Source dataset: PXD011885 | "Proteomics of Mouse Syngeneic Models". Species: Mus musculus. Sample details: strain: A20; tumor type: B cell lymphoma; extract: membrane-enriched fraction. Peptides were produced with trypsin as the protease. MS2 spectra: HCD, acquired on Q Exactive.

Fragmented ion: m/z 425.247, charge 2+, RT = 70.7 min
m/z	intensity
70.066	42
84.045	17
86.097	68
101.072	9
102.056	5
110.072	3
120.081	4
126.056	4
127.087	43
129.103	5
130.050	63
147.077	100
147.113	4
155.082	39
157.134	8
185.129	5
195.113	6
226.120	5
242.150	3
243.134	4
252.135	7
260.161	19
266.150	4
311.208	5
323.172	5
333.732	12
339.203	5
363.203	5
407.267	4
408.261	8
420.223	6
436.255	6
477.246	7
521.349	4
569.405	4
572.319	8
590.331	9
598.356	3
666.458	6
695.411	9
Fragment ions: 70.066 is immonium P; 84.045 is immonium Q-NH3; 86.097 is immonium L/I; 101.072 is immonium Q; 127.087 is a2; 130.050 is y1-NH3; 147.077 is y1; 155.082 is b2; 195.113 is internal-PP; 226.120 is internal-PAG; 242.150 is y2-H2O; 243.134 is y2-NH3; 252.135 is b3; 260.161 is y2; 266.150 is internal-PPA; 323.172 is internal-PPAG; 339.203 is internal-PAGL; 363.203 is internal-PPPA; 420.223 is b5; 436.255 is internal-PPAGL; 477.246 is b6; 572.319 is b7-H2O; 590.331 is b7; 598.356 is y6; 695.411 is y7
Putative peptide: GPPPAGLLQ, 99%
Calculated monoisotopic mass: 848.4756 Da; Intensity explained: 86%; Cleavages seen: 6 of 8; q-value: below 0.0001; Precursor neutral mass: 848.479 Da; Order not fixed by the main ion series: G1-P2, P4-A5